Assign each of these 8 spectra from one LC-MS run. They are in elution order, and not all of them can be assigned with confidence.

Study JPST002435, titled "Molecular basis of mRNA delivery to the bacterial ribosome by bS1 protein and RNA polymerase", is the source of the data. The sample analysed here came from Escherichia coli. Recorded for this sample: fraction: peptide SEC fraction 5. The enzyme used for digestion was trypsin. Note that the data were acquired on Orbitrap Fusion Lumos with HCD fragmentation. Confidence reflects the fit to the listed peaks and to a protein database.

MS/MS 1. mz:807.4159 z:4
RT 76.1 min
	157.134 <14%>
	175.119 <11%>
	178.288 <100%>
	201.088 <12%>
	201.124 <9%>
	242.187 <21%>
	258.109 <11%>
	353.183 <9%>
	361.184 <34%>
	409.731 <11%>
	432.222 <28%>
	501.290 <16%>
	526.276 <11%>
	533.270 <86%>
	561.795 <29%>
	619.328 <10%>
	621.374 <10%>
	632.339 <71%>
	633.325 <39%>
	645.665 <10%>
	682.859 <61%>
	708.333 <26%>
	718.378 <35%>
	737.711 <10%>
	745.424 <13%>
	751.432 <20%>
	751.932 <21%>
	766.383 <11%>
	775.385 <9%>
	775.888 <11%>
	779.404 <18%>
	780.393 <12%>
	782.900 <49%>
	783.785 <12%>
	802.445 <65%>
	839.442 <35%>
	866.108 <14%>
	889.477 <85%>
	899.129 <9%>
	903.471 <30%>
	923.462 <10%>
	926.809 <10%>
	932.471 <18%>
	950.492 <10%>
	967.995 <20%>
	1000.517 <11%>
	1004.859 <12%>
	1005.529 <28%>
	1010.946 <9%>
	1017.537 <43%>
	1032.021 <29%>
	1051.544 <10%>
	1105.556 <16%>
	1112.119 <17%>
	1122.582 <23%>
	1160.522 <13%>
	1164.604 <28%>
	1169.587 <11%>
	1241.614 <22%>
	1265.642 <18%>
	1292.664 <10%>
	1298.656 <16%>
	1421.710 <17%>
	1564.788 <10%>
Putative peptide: KHEIISE[Methyl]AEAE[Methyl]VAEIQEQFQSGLVTAGER (toss-up); KHEIISEAE[Methyl]AE[Methyl]VAEIQEQFQSGLVTAGER (toss-up)
From protein: DNA-directed RNA polymerase subunit beta' (rpoC, P0A8T8) | Residues: 650-678 | Organism: Escherichia coli
Peak labels under the best match:
	157.134 <14%> ?
	175.119 <11%> y1
	178.288 <100%> ?
	201.088 <12%> int AE
	201.124 <9%> int IS
	242.187 <21%> ?
	258.109 <11%> int QE
	353.183 <9%> ?
	361.184 <34%> y3
	409.731 <11%> ?
	432.222 <28%> y4
	501.290 <16%> ?
	526.276 <11%> b9 2+
	533.270 <86%> y5
	561.795 <29%> b10 2+
	619.328 <10%> ?
	621.374 <10%> b5
	632.339 <71%> y6
	633.325 <39%> b11 2+
	645.665 <10%> b17 3+
	682.859 <61%> b12 2+
	708.333 <26%> ?
	718.378 <35%> b13 2+
	737.711 <10%> ?
	745.424 <13%> y7
	751.432 <20%> ?
	751.932 <21%> ?
	766.383 <11%> y14-H2O 2+
	775.385 <9%> y14 2+
	775.888 <11%> y14 2+ isotope
	779.404 <18%> ?
	780.393 <12%> ?
	782.900 <49%> b14 2+
	783.785 <12%> ?
	802.445 <65%> y8
	839.442 <35%> b15 2+
	866.108 <14%> ?
	889.477 <85%> y9
	899.129 <9%> ?
	903.471 <30%> b16 2+
	923.462 <10%> y17-NH3 2+
	926.809 <10%> ?
	932.471 <18%> b25 3+
	950.492 <10%> ?
	967.995 <20%> b17 2+
	1000.517 <11%> y10-NH3
	1004.859 <12%> ?
	1005.529 <28%> ?
	1010.946 <9%> ?
	1017.537 <43%> y10
	1032.021 <29%> b18 2+
	1051.544 <10%> b9
	1105.556 <16%> b19 2+
	1112.119 <17%> ?
	1122.582 <23%> b10
	1160.522 <13%> ?
	1164.604 <28%> y11
	1169.587 <11%> b20 2+
	1241.614 <22%> b22 2+
	1265.642 <18%> b11
	1292.664 <10%> y12
	1298.656 <16%> ?
	1421.710 <17%> y13
	1564.788 <10%> b14

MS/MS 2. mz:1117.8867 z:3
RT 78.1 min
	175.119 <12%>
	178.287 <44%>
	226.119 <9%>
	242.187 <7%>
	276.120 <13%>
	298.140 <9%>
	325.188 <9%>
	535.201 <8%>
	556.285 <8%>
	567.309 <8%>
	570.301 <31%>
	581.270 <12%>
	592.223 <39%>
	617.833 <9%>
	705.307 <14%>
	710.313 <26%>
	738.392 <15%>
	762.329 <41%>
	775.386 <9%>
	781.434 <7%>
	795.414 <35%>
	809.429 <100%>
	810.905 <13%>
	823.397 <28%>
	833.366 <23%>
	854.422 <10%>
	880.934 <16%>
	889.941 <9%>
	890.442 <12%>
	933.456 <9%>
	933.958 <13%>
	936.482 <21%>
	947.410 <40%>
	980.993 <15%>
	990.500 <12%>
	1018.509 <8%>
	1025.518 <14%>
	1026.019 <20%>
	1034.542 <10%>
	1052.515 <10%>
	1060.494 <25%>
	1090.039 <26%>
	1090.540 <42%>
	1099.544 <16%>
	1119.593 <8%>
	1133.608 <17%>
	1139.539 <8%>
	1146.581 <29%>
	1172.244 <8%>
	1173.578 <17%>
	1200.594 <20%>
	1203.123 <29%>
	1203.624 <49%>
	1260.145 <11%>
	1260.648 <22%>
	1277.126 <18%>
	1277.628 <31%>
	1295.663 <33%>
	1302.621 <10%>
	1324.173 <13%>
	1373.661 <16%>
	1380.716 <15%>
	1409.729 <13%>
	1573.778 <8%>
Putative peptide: RAAGE[Methyl]APAAPQVTAEDASASLAELLNAGLGGSDNE[Methyl] (toss-up); R[Methyl]AAGEAPAAPQVTAEDASASLAELLNAGLGGSDNE[Methyl] (long shot)
From protein: DNA-directed RNA polymerase subunit beta' (rpoC, P0A8T8) | Residues: 1373-1407 | Organism: Escherichia coli
Peak labels under the best match:
	175.119 <12%> ?
	178.287 <44%> ?
	226.119 <9%> int PQ
	242.187 <7%> ?
	276.120 <13%> y2
	298.140 <9%> ?
	325.188 <9%> int PQV
	535.201 <8%> y5
	556.285 <8%> ?
	567.309 <8%> b12 2+
	570.301 <31%> b6
	581.270 <12%> ?
	592.223 <39%> y6
	617.833 <9%> b13 2+
	705.307 <14%> y7
	710.313 <26%> ?
	738.392 <15%> b8
	762.329 <41%> y8
	775.386 <9%> b16 2+
	781.434 <7%> a9
	795.414 <35%> ?
	809.429 <100%> b9
	810.905 <13%> b17 2+
	823.397 <28%> ?
	833.366 <23%> y9
	854.422 <10%> b18 2+
	880.934 <16%> b19-H2O 2+
	889.941 <9%> b19 2+
	890.442 <12%> b19 2+ isotope
	933.456 <9%> b20 2+
	933.958 <13%> b20 2+ isotope
	936.482 <21%> ?
	947.410 <40%> y10
	980.993 <15%> b21-H2O 2+
	990.500 <12%> ?
	1018.509 <8%> ?
	1025.518 <14%> b22 2+
	1026.019 <20%> b22 2+ isotope
	1034.542 <10%> b11
	1052.515 <10%> ?
	1060.494 <25%> y11
	1090.039 <26%> b23 2+
	1090.540 <42%> b23 2+ isotope
	1099.544 <16%> ?
	1119.593 <8%> ?
	1133.608 <17%> b12
	1139.539 <8%> ?
	1146.581 <29%> b24 2+
	1172.244 <8%> ?
	1173.578 <17%> y12
	1200.594 <20%> ?
	1203.123 <29%> b25 2+
	1203.624 <49%> b25 2+ isotope
	1260.145 <11%> b26 2+
	1260.648 <22%> b26 2+ isotope
	1277.126 <18%> ?
	1277.628 <31%> ?
	1295.663 <33%> b27 2+
	1302.621 <10%> y13
	1324.173 <13%> b28 2+
	1373.661 <16%> y14
	1380.716 <15%> b29 2+
	1409.729 <13%> ?
	1573.778 <8%> y16

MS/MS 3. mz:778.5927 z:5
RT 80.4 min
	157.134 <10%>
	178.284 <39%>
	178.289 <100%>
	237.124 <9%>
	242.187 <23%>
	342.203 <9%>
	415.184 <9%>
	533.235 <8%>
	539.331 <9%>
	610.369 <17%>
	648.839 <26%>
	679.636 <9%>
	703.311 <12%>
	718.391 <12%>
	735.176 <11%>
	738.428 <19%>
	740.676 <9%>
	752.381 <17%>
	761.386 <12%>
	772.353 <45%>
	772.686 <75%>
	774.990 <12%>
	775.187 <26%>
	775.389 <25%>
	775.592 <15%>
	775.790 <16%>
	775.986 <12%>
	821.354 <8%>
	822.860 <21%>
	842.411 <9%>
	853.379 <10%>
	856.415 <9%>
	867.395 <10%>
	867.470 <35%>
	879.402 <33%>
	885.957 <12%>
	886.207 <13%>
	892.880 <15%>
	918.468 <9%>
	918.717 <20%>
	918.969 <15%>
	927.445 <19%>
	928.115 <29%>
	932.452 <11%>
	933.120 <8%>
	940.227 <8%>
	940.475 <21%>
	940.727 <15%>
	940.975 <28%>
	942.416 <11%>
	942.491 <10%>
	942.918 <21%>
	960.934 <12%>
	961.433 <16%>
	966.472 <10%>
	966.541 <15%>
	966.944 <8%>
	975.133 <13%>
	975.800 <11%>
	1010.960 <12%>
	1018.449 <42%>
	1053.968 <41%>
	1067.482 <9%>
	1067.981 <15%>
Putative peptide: unknown

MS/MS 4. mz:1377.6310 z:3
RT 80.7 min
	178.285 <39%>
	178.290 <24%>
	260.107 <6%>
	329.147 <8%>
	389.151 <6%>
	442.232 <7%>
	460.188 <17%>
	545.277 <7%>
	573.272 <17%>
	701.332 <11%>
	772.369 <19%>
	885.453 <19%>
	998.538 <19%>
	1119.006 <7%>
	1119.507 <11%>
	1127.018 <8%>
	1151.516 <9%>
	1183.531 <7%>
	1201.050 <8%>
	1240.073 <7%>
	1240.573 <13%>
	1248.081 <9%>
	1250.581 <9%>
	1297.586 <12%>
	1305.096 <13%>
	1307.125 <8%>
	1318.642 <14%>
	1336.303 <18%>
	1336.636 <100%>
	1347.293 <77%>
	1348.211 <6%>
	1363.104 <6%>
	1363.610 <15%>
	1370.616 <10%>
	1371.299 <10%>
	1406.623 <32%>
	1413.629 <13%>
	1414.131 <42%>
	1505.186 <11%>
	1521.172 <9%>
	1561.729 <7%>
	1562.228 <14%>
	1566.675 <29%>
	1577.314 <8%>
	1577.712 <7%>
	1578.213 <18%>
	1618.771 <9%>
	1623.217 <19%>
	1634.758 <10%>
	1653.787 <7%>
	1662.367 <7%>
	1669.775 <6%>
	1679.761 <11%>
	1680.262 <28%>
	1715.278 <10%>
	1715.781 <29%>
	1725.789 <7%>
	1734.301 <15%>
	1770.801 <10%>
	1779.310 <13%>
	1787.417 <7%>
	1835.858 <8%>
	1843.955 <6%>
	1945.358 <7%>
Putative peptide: TTVNGMPALRETDTFDTFMESSWYYARYTC[Carbamidomethyl]PQYK as its M+1 isotope (toss-up); TTVNGMPALRETDTFDTFMESSWYYARYTC[Carbamidomethyl]PEYK (long shot)
Peak labels under the best match:
	178.285 <39%> ?
	178.290 <24%> ?
	260.107 <6%> ?
	329.147 <8%> ?
	389.151 <6%> ?
	442.232 <7%> ?
	460.188 <17%> ?
	545.277 <7%> ?
	573.272 <17%> ?
	701.332 <11%> b7
	772.369 <19%> b8
	885.453 <19%> b9
	998.538 <19%> ?
	1119.006 <7%> ?
	1119.507 <11%> ?
	1127.018 <8%> ?
	1151.516 <9%> ?
	1183.531 <7%> ?
	1201.050 <8%> ?
	1240.073 <7%> ?
	1240.573 <13%> ?
	1248.081 <9%> ?
	1250.581 <9%> ?
	1297.586 <12%> ?
	1305.096 <13%> ?
	1307.125 <8%> ?
	1318.642 <14%> ?
	1336.303 <18%> ?
	1336.636 <100%> ?
	1347.293 <77%> ?
	1348.211 <6%> ?
	1363.104 <6%> ?
	1363.610 <15%> y21-H2O 2+
	1370.616 <10%> ?
	1371.299 <10%> precursor-H2O 3+
	1406.623 <32%> ?
	1413.629 <13%> ?
	1414.131 <42%> ?
	1505.186 <11%> ?
	1521.172 <9%> ?
	1561.729 <7%> ?
	1562.228 <14%> ?
	1566.675 <29%> ?
	1577.314 <8%> ?
	1577.712 <7%> b27-NH3 2+
	1578.213 <18%> b27-NH3 2+ isotope
	1618.771 <9%> ?
	1623.217 <19%> y25 2+
	1634.758 <10%> b15
	1653.787 <7%> ?
	1662.367 <7%> ?
	1669.775 <6%> ?
	1679.761 <11%> y26 2+
	1680.262 <28%> y26 2+ isotope
	1715.278 <10%> y27 2+
	1715.781 <29%> y27 2+ isotope
	1725.789 <7%> ?
	1734.301 <15%> ?
	1770.801 <10%> ?
	1779.310 <13%> ?
	1787.417 <7%> ?
	1835.858 <8%> ?
	1843.955 <6%> ?
	1945.358 <7%> ?

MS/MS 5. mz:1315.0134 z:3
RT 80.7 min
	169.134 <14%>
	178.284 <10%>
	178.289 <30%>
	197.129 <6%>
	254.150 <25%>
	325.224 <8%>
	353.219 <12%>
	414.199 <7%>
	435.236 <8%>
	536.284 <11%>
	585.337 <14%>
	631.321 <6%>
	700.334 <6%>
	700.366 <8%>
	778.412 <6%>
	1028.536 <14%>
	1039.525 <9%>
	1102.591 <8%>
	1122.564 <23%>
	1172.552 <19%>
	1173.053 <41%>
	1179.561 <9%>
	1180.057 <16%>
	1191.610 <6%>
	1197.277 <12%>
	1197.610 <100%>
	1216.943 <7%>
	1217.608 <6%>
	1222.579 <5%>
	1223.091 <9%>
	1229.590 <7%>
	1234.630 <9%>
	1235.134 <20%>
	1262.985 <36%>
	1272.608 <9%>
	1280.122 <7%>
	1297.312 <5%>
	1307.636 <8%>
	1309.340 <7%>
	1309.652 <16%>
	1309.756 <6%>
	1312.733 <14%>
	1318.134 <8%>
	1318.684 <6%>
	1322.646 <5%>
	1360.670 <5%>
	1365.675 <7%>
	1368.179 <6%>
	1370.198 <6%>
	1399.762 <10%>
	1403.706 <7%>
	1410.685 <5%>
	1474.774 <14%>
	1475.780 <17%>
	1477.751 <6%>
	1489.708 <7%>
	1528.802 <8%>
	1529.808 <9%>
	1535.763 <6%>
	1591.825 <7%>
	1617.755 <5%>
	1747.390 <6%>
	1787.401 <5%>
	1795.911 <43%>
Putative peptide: GVPVPPGC[Carbamidomethyl]LIDVNGVPTTNPAVMQ[Deamidated]ESPLGSLLTFAEHK (likely); GVPVPPGC[Carbamidomethyl]LIDVNGVPTTN[Deamidated]PAVMQESPLGSLLTFAEHK (long shot)
Peak labels under the best match:
	169.134 <14%> ?
	178.284 <10%> ?
	178.289 <30%> ?
	197.129 <6%> ?
	254.150 <25%> b3
	325.224 <8%> a4
	353.219 <12%> b4
	414.199 <7%> int PTTN
	435.236 <8%> ?
	536.284 <11%> ?
	585.337 <14%> ?
	631.321 <6%> y5
	700.334 <6%> ?
	700.366 <8%> ?
	778.412 <6%> ?
	1028.536 <14%> y19 2+
	1039.525 <9%> ?
	1102.591 <8%> y10
	1122.564 <23%> ?
	1172.552 <19%> ?
	1173.053 <41%> ?
	1179.561 <9%> ?
	1180.057 <16%> ?
	1191.610 <6%> ?
	1197.277 <12%> ?
	1197.610 <100%> ?
	1216.943 <7%> ?
	1217.608 <6%> ?
	1222.579 <5%> ?
	1223.091 <9%> ?
	1229.590 <7%> ?
	1234.630 <9%> ?
	1235.134 <20%> y23 2+
	1262.985 <36%> y36 3+
	1272.608 <9%> ?
	1280.122 <7%> ?
	1297.312 <5%> ?
	1307.636 <8%> ?
	1309.340 <7%> precursor-NH3 3+
	1309.652 <16%> ?
	1309.756 <6%> ?
	1312.733 <14%> y12
	1318.134 <8%> ?
	1318.684 <6%> b13
	1322.646 <5%> ?
	1360.670 <5%> ?
	1365.675 <7%> ?
	1368.179 <6%> ?
	1370.198 <6%> y26 2+
	1399.762 <10%> y13
	1403.706 <7%> ?
	1410.685 <5%> ?
	1474.774 <14%> b15
	1475.780 <17%> b15 isotope
	1477.751 <6%> ?
	1489.708 <7%> ?
	1528.802 <8%> y14
	1529.808 <9%> y14 isotope
	1535.763 <6%> ?
	1591.825 <7%> ?
	1617.755 <5%> ?
	1747.390 <6%> y33 2+
	1787.401 <5%> y34-NH3 2+
	1795.911 <43%> y34 2+

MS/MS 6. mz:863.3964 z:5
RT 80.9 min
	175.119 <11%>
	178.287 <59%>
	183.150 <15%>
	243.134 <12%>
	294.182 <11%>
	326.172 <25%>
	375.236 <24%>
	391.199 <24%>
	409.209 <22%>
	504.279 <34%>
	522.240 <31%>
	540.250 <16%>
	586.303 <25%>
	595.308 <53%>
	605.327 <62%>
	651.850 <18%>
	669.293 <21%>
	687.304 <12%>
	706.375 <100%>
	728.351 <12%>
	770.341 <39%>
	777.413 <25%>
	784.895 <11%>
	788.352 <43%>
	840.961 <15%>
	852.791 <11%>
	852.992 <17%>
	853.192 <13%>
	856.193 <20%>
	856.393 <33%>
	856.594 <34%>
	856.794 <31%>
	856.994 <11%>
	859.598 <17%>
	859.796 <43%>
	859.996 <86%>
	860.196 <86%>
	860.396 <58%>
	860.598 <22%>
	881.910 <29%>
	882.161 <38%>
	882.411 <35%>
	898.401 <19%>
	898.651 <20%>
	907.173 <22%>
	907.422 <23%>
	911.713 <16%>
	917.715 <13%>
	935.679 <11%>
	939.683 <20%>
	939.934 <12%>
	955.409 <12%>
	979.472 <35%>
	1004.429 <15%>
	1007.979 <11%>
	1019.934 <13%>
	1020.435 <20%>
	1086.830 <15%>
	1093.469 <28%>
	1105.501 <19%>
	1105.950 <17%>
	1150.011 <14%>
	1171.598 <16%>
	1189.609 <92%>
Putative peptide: EPISMETPIGDDEDSHLGDFIEDTTLELPLDSATTESLR and an aluminium ion in place of three protons (+23.958 Da), position not fixed by the fragments (toss-up)
Peak labels:
	175.119 <11%> y1
	178.287 <59%> ?
	183.150 <15%> ?
	243.134 <12%> int IE
	294.182 <11%> ?
	326.172 <25%> int PLD
	375.236 <24%> y3
	391.199 <24%> ?
	409.209 <22%> b4-H2O
	504.279 <34%> y4
	522.240 <31%> ?
	540.250 <16%> b5-H2O
	586.303 <25%> y11-H2O 2+
	595.308 <53%> y11 2+
	605.327 <62%> y5
	651.850 <18%> y12 2+
	669.293 <21%> b6-H2O
	687.304 <12%> b6
	706.375 <100%> y6
	728.351 <12%> y13 2+
	770.341 <39%> b7-H2O
	777.413 <25%> y7
	784.895 <11%> y14 2+
	788.352 <43%> b7
	840.961 <15%> ?
	852.791 <11%> ?
	852.992 <17%> ?
	853.192 <13%> ?
	856.193 <20%> ?
	856.393 <33%> ?
	856.594 <34%> ?
	856.794 <31%> ?
	856.994 <11%> ?
	859.598 <17%> ?
	859.796 <43%> precursor-H2O 5+
	859.996 <86%> precursor-NH3 5+
	860.196 <86%> precursor-NH3 5+ isotope
	860.396 <58%> precursor-NH3 5+ 2nd isotope
	860.598 <22%> precursor-NH3 5+ 3rd isotope
	881.910 <29%> ?
	882.161 <38%> ?
	882.411 <35%> ?
	898.401 <19%> ?
	898.651 <20%> ?
	907.173 <22%> ?
	907.422 <23%> ?
	911.713 <16%> ?
	917.715 <13%> ?
	935.679 <11%> ?
	939.683 <20%> ?
	939.934 <12%> ?
	955.409 <12%> ?
	979.472 <35%> y9
	1004.429 <15%> ?
	1007.979 <11%> y18 2+
	1019.934 <13%> b19 2+
	1020.435 <20%> b19 2+ isotope
	1086.830 <15%> y29 3+
	1093.469 <28%> b20 2+
	1105.501 <19%> ?
	1105.950 <17%> ?
	1150.011 <14%> b21 2+
	1171.598 <16%> y11-H2O
	1189.609 <92%> y11

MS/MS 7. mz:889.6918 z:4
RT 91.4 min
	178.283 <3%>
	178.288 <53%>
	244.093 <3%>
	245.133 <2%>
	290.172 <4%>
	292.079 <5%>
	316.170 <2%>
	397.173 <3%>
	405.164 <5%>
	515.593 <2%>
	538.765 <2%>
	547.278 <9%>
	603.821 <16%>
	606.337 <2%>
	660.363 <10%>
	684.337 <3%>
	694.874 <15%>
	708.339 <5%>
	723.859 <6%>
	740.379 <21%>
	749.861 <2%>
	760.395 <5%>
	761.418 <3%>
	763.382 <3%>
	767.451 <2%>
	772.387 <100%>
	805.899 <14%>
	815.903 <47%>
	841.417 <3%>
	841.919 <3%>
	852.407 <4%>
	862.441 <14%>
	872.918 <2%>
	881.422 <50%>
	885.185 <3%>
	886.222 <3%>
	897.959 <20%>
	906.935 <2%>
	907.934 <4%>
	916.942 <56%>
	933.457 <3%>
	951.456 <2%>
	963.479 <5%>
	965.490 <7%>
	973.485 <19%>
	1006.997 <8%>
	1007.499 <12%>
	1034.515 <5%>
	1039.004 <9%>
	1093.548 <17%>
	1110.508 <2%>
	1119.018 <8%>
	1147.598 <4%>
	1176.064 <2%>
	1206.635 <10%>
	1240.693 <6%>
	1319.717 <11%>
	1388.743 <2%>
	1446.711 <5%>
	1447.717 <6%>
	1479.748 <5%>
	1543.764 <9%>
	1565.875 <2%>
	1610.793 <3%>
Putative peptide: unidentified

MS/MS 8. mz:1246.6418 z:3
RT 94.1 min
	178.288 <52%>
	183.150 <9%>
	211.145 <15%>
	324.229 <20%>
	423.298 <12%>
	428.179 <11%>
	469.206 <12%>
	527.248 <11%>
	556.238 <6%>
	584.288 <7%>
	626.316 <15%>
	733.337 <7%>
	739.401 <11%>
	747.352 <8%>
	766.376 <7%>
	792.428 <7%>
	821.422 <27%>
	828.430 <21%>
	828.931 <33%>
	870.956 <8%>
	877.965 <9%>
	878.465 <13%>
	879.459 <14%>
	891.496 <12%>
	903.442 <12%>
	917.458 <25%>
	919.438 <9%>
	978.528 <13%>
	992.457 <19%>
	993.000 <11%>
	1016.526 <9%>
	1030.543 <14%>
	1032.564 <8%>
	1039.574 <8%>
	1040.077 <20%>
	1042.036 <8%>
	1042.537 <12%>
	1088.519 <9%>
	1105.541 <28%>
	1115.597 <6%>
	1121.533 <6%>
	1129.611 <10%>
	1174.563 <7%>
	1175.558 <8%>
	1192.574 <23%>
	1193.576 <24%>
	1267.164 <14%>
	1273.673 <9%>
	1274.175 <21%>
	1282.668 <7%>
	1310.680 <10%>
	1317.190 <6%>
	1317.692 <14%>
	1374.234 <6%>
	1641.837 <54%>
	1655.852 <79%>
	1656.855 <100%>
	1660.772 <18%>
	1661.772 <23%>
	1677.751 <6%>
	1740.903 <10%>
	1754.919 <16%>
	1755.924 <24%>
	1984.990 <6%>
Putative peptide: ALMM[Oxidation]STNNILSPANGEPIIVPSQDVVLGLYYMTR[Methyl] (long shot); ALM[Oxidation]MSTNNILSPANGEPIIVPSQDVVLGLYYMTR[Methyl] (long shot)
Peak labels under the best match:
	178.288 <52%> ?
	183.150 <9%> ?
	211.145 <15%> ?
	324.229 <20%> int PII
	423.298 <12%> int PIIV
	428.179 <11%> int PSQD
	469.206 <12%> int PANGE
	527.248 <11%> int PSQDV
	556.238 <6%> ?
	584.288 <7%> y4
	626.316 <15%> int PSQDVV
	733.337 <7%> ?
	739.401 <11%> ?
	747.352 <8%> y5
	766.376 <7%> ?
	792.428 <7%> ?
	821.422 <27%> ?
	828.430 <21%> y14 2+
	828.931 <33%> y14 2+ isotope
	870.956 <8%> ?
	877.965 <9%> y15 2+
	878.465 <13%> y15 2+ isotope
	879.459 <14%> ?
	891.496 <12%> ?
	903.442 <12%> ?
	917.458 <25%> y7
	919.438 <9%> ?
	978.528 <13%> ?
	992.457 <19%> b9
	993.000 <11%> ?
	1016.526 <9%> ?
	1030.543 <14%> y8
	1032.564 <8%> ?
	1039.574 <8%> y18 2+
	1040.077 <20%> y18 2+ isotope
	1042.036 <8%> ?
	1042.537 <12%> ?
	1088.519 <9%> b10-NH3
	1105.541 <28%> b10
	1115.597 <6%> ?
	1121.533 <6%> ?
	1129.611 <10%> y9
	1174.563 <7%> b11-H2O
	1175.558 <8%> b11-NH3
	1192.574 <23%> b11
	1193.576 <24%> b11 isotope
	1267.164 <14%> ?
	1273.673 <9%> y23 2+
	1274.175 <21%> y23 2+ isotope
	1282.668 <7%> ?
	1310.680 <10%> ?
	1317.190 <6%> y24 2+
	1317.692 <14%> y24 2+ isotope
	1374.234 <6%> ?
	1641.837 <54%> ?
	1655.852 <79%> y14
	1656.855 <100%> y14 isotope
	1660.772 <18%> b16
	1661.772 <23%> b16 isotope
	1677.751 <6%> ?
	1740.903 <10%> ?
	1754.919 <16%> y15
	1755.924 <24%> y15 isotope
	1984.990 <6%> ?